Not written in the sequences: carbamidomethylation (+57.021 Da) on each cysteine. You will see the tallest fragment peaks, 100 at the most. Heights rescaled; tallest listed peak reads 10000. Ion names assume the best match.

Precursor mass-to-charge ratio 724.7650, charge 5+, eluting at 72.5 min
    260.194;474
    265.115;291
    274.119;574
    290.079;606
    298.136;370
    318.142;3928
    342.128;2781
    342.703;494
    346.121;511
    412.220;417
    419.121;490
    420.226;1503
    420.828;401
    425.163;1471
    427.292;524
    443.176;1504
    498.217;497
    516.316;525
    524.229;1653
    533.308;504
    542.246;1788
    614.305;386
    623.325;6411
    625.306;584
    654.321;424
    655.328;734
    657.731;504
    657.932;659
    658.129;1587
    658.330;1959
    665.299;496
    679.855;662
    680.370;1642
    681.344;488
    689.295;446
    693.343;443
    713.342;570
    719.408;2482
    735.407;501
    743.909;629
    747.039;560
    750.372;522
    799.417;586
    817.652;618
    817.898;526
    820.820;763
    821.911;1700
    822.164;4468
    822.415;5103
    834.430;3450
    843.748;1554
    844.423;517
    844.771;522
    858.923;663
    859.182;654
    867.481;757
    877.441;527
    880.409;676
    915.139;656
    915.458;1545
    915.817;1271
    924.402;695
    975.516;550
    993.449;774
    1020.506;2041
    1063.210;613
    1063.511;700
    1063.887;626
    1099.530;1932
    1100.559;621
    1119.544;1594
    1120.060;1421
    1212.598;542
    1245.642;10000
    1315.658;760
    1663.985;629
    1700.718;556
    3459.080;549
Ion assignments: 1245.642 is y11, 623.325 is y11^2+, 318.142 is b3-18, 834.430 is y7, 342.128 is PED internal, 719.408 is y6, 658.330 is y28^5+ 3rd isotope, 542.246 is PEDTV internal, 1119.544 is y19^2+, 658.129 is y28^5+ 2nd isotope, 843.748 is b22^3+, 443.176 is PEDT internal, 420.226 is y3, 1315.658 is y22^2+, 655.328 is PEDTVI internal, 679.855 is y12^2+, 657.932 is y28^5+ isotope, 915.139 is y23^3+, 743.909 is y13^2+, 1063.210 is y27^3+, 877.441 is y22^3+, 346.121 is EDT internal, 533.308 is y4, 657.731 is y28^5+, 735.407 is y13-17^2+, 419.121 is CEE internal, 260.194 is y2
Peptide call: TSFPEDTVITYKCEESFVKIPGEKDSVICLK
Assignment confidence: 90%
Other possibilities: nothing close
Modifications: only the fixed ones
Intensity explained: 51%
Cleavages seen: 14 of 30
Species: Homo sapiens

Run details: This sample is of Homo sapiens origin. Experimental condition: material: urine; method: MStern blot, Q Exactive, 75 min gradient, DDA. Protease: trypsin. Which fragmentation method? HCD.